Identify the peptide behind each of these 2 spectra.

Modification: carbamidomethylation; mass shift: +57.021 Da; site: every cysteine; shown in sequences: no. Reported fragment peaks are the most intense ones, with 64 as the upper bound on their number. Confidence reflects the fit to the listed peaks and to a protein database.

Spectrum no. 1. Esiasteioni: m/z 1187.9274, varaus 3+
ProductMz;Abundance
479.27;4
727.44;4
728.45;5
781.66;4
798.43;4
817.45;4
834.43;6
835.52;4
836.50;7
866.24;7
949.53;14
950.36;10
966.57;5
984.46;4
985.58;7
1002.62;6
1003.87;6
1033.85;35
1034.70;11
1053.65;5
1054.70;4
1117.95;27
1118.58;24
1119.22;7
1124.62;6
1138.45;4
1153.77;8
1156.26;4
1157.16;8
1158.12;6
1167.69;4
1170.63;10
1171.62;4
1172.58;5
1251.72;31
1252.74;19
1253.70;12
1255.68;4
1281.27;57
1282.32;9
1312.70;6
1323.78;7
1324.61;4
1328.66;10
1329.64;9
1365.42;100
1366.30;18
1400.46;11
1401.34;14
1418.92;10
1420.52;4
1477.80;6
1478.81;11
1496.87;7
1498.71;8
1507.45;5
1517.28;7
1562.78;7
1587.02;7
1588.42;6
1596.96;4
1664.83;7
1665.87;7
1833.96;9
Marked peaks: 727.44 [y7], 798.43 [y8], 834.43 [b9], 949.53 [y21++], 984.46 [b11-H2O], 1002.62 [b11], 1033.85 [y23++], 1053.65 [y11], 1117.95 [y25++], 1156.26 [b27++], 1170.63 [b13], 1171.62 [b13 M+1], 1251.72 [y13], 1252.74 [y13 M+1], 1328.66 [b15], 1329.64 [b15 M+1], 1400.46 [y32++], 1478.81 [b17-H2O], 1496.87 [b17], 1507.45 [b35-H2O++], 1664.83 [b19], 1665.87 [y38++]
Leading candidate: ACASNASTAPAPASAPAPAPAPAPAAAPTPASAPVSAPEK - probable
Chemical formula: C154H245N43O52S
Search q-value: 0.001
Source protein: Probable eukaryotic initiation factor 4A (LINJ_35_3150, A4IBK1)

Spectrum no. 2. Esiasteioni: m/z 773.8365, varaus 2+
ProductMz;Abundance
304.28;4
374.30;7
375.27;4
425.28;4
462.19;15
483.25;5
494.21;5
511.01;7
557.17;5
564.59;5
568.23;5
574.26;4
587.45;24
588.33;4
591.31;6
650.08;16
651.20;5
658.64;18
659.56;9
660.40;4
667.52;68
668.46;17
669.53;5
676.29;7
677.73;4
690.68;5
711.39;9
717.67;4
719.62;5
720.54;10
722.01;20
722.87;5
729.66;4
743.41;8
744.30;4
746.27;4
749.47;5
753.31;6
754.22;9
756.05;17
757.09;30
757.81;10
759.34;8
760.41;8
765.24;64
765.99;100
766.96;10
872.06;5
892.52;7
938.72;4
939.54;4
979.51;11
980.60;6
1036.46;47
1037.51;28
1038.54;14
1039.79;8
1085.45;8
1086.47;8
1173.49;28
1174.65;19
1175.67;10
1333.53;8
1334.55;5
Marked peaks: 304.28 [y2], 462.19 [y4], 483.25 [a4], 494.21 [b4-NH3], 568.23 [b5], 574.26 [y5-NH3], 587.45 [y11++], 591.31 [y5], 667.52 [y12++], 753.31 [b7-NH3], 759.34 [y7-H2O], 765.24 [parent-H2O++], 892.52 [y8], 979.51 [y9], 980.60 [y9 M+1], 1036.46 [y10], 1037.51 [y10 M+1], 1085.45 [b10], 1173.49 [y11], 1174.65 [y11 M+1], 1333.53 [y12], 1334.55 [y12 M+1]
Leading candidate: NVCHGSDSVESAER - confident
Chemical formula: C59H95N21O26S
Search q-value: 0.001
Source protein: Nucleoside diphosphate kinase (LINF_320036700, A0A6L0XYD8)

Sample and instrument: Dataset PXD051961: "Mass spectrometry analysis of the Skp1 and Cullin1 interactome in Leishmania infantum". Origin (species): Leishmania infantum. Promastigote NP-40 lysates (20 mg protein) immunoprecipitated with anti-myc beads, on-bead trypsin digestion, C18 StageTip desalting; EASY-nLC PicoFrit C18 65 min gradient, Orbitrap Velos DDA top20 CID; Proteome Discoverer/Sequest. Protease: trypsin. Mass spectrometer: LTQ Orbitrap Velos. Fragmentation method: CID. Fragment tolerance: 0.5 m/z.